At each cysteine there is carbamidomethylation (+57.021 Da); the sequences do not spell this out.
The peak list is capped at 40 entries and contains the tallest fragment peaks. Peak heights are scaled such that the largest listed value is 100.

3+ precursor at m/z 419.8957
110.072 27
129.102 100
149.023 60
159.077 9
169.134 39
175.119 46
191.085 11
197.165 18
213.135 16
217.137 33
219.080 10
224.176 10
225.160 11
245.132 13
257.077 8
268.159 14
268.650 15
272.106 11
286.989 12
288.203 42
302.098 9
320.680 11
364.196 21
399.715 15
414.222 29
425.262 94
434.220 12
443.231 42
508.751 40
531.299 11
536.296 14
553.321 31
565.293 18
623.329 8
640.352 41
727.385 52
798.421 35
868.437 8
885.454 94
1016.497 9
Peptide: KLMSASSQHLR [99%]
Modified residues: none
Calculated monoisotopic mass: 1256.6659 Da
Precursor error: -0.5 ppm
Matched intensity: 73%
Bonds covered: 10 of 10
Protein's organism: Homo sapiens
Observed mass: 1256.665 Da
Order not shown by the fragments: none
Peak assignments: {"y(8)": 885.454, "y(3)": 425.262, "y(6)": 727.385, "y(1)": 175.119, "y(2)": 288.203, "y(8)++": 443.231, "y(5)": 640.352, "y(9)++": 508.751, "y(7)": 798.421, "internal LM-CO": 217.137, "y(4)": 553.321, "precursor-NH3+++": 414.222, "imm H": 110.072, "y(6)++": 364.196, "y(10)++": 565.293, "y(3)++": 213.135, "y(4)-NH3++": 268.650, "y(7)++": 399.715, "y(4)-NH3": 536.296, "internal LM": 245.132, "y(5)++": 320.680, "b(2)-NH3": 225.160, "internal MS-CO": 191.085, "b(5)": 531.299, "internal MS": 219.080, "b(2)-H2O": 224.176, "y(9)": 1016.497, "internal SA": 159.077, "y(5)-NH3": 623.329}

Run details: The sample analysed here came from Homo sapiens. Dissociation method: HCD.